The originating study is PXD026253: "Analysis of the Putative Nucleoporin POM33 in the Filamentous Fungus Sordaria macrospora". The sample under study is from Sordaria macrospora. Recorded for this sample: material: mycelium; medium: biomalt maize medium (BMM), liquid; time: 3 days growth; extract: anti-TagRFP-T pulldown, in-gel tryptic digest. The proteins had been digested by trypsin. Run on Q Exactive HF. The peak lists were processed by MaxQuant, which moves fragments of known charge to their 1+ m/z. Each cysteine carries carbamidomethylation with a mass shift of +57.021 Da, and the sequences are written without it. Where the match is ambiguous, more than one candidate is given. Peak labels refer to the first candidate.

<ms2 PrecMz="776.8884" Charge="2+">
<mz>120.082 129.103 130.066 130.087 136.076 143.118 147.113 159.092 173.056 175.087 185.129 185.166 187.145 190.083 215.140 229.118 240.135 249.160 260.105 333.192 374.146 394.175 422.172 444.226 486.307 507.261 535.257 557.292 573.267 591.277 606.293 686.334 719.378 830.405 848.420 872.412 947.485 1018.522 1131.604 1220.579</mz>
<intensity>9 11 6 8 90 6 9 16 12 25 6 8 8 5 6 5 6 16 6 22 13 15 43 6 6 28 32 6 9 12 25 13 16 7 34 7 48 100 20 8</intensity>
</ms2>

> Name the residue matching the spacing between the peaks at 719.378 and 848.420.
With a residue mass of 129.043, glutamate (E) matches the gap of 129.042.

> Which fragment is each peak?
147.113 y1 +K, 333.192 y2 +W, 591.277 y4 +EE, 719.378 y5 +K, 848.420 y6 +E, 947.485 y7 +V, 1018.522 y8 +A, 1131.604 y9 +I, 422.172 b3 +[Gln->pyro-Glu]-QFY, 535.257 b4 +I, 606.293 b5 +A, 1220.579 b10, 129.103 y1-H2O, 130.087 y1-NH3, 444.226 y3-H2O, 573.267 y4-H2O, 830.405 y6-H2O, 394.175 a3, 507.261 a4, 185.129 internal IA, 229.118 internal VE, 120.082 imm(F), 136.076 imm(Y), 159.092 imm(W)

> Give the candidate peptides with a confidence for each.
1. [Gln->pyro-Glu]-QFYIAVEKEEWK, probability 0.99

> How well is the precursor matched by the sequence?
Expected m/z 776.8877; deviation +0.8 ppm.

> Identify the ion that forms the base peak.
The peak at m/z 1018.522 comes from y8, that is, the last 8 residues (AVEKEEWK), charge 1+.

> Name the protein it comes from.
ATP-dependent RNA helicase eIF4A (SMACR_00367, A0A8S8ZRD4), residues 239 to 250.

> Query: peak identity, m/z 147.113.
You are looking at y1 at m/z 147.113, which corresponds to the last residue (K), charge 1+.